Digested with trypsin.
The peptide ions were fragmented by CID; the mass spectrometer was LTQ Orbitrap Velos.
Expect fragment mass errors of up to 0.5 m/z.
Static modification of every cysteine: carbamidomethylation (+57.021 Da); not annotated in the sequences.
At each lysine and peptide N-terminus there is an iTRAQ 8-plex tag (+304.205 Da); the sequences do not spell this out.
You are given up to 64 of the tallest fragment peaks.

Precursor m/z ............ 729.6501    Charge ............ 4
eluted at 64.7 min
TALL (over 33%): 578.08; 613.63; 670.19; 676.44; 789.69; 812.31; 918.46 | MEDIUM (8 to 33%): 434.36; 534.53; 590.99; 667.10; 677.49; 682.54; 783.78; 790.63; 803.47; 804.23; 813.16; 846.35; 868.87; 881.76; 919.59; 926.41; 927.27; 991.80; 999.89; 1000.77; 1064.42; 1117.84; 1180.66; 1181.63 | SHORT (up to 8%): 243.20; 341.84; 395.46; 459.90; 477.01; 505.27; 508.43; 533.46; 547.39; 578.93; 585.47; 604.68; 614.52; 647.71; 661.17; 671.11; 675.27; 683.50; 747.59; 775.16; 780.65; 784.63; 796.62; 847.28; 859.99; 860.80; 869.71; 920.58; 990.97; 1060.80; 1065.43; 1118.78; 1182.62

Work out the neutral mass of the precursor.
The neutral mass is 2914.571 Da, from (m/z − 1.00728) × 4.

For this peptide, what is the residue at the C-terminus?
Arginine, i.e. R.

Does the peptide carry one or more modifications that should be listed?
None to report.

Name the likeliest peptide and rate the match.
ELELEFDLGNLLASDRNPPTVLR, firm, 99%

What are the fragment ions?
341.84 y6^2, 434.36 b1, 477.01 y8^2, 534.53 y9^2, 547.39 b2, 578.08 y10^2, 585.47 y5, 590.99 b7^2, 613.63 y11^2, 667.10 y18^3 or b9-18^2, 670.19 y12^2, 676.44 b3, 677.49 b3+i, 682.54 y6, 683.50 y6+i, 780.65 b11-18^2, 783.78 y14^2, 789.69 b11^2 or b4, 796.62 y7, 812.31 y15^2, 846.35 b12^2, 868.87 y16^2, 881.76 b13^2, 918.46 b5, 919.59 b5+i, 926.41 y17^2, 999.89 y18^2, 1060.80 b16^2, 1064.42 y19^2, 1117.84 b17^2, 1180.66 b7, 1181.63 b7+i